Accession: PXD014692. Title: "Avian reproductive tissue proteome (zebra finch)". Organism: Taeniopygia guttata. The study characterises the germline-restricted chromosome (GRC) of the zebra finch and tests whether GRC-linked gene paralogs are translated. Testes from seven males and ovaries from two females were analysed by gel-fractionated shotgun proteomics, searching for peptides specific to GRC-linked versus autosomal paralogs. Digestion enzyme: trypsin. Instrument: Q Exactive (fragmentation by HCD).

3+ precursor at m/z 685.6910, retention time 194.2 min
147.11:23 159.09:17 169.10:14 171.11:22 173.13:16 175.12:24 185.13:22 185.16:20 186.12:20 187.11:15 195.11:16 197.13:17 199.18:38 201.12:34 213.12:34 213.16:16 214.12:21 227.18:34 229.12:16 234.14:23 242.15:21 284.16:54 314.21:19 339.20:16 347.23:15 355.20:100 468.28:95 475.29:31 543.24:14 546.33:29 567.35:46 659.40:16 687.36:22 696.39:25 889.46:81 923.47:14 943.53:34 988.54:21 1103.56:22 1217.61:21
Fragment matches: no assignments
Peptide call: not identified